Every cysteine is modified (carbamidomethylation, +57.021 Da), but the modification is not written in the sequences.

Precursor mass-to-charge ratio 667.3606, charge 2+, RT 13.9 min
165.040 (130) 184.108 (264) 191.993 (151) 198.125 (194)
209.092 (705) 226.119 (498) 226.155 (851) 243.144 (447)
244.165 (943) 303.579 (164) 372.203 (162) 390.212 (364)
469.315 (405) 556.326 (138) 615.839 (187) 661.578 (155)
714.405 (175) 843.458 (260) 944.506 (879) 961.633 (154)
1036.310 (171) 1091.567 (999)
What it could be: {"NKFTEGSTPKPK": "confident, 99%"}
Chemical formula: C59H96N16O19
Bonds covered: 6 of 11
Observed mass: 1332.707 Da
Order not fixed by the main ion series: N1-K2, G6-T8, P9-K10, P11-K12
Annotated peaks:
  1091.567 y(10)
  244.165 y(2)
  944.506 y(9)
  226.155 y(2)-H2O
  226.119 b(2)-NH3
  243.144 b(2)
  469.315 y(4)
  390.212 b(3)
  843.458 y(8)
  714.405 y(7)
  372.203 b(3)-H2O

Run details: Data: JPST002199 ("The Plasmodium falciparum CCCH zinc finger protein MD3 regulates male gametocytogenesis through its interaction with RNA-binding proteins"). Recorded for this sample: organism: Plasmodium falciparum. Proteins were cut into peptides with trypsin. Which fragmentation method? HCD.